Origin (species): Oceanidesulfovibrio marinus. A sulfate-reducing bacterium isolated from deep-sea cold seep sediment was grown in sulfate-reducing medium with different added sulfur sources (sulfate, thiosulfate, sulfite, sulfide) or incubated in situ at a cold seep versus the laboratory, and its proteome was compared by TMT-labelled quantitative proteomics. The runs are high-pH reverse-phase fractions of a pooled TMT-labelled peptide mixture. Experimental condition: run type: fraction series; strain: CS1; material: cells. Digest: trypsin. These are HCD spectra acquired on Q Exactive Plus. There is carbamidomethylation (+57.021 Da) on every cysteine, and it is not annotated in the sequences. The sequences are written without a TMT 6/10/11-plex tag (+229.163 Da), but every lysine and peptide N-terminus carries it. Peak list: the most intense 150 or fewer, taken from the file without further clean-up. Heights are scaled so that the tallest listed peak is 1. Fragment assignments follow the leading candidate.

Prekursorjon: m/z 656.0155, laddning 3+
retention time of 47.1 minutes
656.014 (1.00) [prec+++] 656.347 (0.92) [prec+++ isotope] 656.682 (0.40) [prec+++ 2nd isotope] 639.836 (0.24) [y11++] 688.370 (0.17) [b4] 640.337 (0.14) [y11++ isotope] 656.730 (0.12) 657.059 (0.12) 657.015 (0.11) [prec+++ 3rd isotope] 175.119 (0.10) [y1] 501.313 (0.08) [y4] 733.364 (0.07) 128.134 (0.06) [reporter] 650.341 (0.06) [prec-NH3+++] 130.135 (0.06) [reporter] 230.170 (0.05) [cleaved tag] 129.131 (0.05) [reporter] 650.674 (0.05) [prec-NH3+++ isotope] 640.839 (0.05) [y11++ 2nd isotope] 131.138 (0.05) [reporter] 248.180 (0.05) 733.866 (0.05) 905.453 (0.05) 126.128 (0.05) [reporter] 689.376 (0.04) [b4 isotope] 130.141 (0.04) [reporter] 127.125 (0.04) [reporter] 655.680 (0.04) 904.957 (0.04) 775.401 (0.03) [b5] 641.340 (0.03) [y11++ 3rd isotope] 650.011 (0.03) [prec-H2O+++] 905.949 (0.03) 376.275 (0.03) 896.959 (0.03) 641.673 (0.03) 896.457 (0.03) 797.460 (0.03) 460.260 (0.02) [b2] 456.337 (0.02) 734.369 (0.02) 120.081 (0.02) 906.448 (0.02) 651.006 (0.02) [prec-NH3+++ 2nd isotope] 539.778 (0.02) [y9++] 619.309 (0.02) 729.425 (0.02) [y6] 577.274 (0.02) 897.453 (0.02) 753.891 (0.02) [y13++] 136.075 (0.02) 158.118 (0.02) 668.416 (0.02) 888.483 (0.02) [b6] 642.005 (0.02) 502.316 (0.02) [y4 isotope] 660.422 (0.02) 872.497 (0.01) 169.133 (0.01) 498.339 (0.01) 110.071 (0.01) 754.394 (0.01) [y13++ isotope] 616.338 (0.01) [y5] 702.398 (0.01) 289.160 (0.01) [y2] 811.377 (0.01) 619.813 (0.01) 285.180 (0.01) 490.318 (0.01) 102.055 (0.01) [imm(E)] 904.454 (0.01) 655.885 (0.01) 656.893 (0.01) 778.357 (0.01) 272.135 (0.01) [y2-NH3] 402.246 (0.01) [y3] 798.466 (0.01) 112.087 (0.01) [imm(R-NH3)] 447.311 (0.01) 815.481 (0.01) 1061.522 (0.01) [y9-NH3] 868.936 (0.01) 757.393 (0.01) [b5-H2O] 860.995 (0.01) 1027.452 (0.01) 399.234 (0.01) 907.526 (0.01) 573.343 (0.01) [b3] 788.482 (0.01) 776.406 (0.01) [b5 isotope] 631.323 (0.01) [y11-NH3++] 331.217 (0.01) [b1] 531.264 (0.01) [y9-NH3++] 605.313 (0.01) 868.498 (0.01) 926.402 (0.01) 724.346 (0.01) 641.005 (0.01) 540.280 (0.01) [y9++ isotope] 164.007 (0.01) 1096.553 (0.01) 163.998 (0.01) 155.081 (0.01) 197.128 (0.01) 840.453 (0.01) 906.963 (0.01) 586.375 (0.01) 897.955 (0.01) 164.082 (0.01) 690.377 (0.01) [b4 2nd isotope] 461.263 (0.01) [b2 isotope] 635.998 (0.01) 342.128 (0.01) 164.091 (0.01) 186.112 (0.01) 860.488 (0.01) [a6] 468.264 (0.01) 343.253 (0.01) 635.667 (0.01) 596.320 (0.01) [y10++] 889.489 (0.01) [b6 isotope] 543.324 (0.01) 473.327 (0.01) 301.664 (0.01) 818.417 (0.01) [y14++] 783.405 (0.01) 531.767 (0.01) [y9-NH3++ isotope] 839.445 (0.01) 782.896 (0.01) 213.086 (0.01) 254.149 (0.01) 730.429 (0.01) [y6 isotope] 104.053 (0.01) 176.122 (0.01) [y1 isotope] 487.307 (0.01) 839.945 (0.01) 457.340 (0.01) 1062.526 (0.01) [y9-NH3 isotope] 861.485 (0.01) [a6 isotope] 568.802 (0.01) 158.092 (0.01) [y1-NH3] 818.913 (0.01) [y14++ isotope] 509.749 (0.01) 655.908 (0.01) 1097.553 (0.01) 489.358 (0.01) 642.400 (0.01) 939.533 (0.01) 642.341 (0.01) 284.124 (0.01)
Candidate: TEIDSLPTELDVINR with a sodium ion in place of a proton (+21.982 Da) (unlocalised) (fairly confident, 90%)
Organism: Oceanidesulfovibrio marinus
Precursor neutral mass: 1965.025 Da